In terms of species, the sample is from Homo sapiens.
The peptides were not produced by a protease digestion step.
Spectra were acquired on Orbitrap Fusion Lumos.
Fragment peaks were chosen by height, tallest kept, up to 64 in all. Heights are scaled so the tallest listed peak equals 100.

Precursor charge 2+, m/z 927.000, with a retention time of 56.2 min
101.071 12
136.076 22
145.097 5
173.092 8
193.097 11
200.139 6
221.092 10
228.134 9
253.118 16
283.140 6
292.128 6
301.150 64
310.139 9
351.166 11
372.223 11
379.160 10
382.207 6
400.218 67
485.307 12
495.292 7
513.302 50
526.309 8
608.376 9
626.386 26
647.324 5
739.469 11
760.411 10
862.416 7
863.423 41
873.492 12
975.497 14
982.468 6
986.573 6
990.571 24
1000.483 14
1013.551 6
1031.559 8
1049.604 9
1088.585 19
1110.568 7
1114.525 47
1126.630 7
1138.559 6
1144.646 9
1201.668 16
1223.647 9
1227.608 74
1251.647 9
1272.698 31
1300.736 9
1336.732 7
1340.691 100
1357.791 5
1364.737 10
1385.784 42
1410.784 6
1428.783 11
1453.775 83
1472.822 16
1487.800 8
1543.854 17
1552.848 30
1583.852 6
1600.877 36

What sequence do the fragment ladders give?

Converting the precursor at m/z 927.000 (2+) to neutral mass gives 1851.985 Da.

With water plus a proton (19.018) as the starting point, the y ladder from the C-terminus reads:
y2 253.118: +234.100 = a gap, perhaps A + Y, or F + S, or H + P
y3 310.139: +57.021 = G
y? 863.423: +553.284 = a gap that this step does not resolve
y? 1000.483: +137.060 = H
y? 1114.525: +114.042 = N
y? 1227.608: +113.083 = L/I
y? 1340.691: +113.083 = L/I
y? 1453.775: +113.084 = L/I
y? 1552.848: +99.073 = V
Remainder from the last y ion to MH+: 300.14 = a gap that this step does not resolve

The b ladder begins at 1.007 (a proton) and is read from the N-terminus:
b2 173.092: +172.085 = a gap, perhaps A + T
b3 301.150: +128.058 = Q
b4 400.218: +99.068 = V
b5 513.302: +113.084 = L/I
b6 626.386: +113.084 = L/I
b7 739.469: +113.083 = L/I
b9 990.571: +251.102 = a gap, perhaps H + N
b11 1144.646: +154.075 = a gap, perhaps G + P
b12 1272.698: +128.052 = Q
b13 1385.784: +113.086 = L/I
b14 1472.822: +87.038 = S
b15 1543.854: +71.032 = A
b16 1600.877: +57.023 = G
(MH+ - H2O) less the final b ion: 234.11 = a gap, perhaps A + Y, or F + S, or H + P

Partial sequence: [172.085]QVLLLNH[154.075]QLSAG[234.100]. L stands for leucine or isoleucine, which have the same mass.

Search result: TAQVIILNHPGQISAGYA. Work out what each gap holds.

TA weighs 172.085, for the gap of 172.085.
PG weighs 154.074, for the gap of 154.075.
YA weighs 234.100, for the gap of 234.100.
The peptide's calculated mass is 1851.984 Da.

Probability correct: 99%
Peak labels:
253.118: y2
310.139: y3
863.423: y9
1000.483: y10
1114.525: y11
1227.608: y12
1340.691: y13
1453.775: y14
1552.848: y15
173.092: b2
301.150: b3
400.218: b4
513.302: b5
626.386: b6
739.469: b7
990.571: b9
1144.646: b11
1272.698: b12
1385.784: b13
1472.822: b14
1543.854: b15
1600.877: b16
292.128: y3-18
982.468: y10-18
283.140: b3-18
382.207: b4-18
495.292: b5-18
608.376: b6-18
1126.630: b11-18
1583.852: b16-17
145.097: a2
372.223: a4
485.307: a5
1357.791: a13
193.097: internal GY-28
200.139: internal QV-28
221.092: internal GY
228.134: internal QV
379.160: internal SAGY
101.071: immonium Q
136.076: immonium Y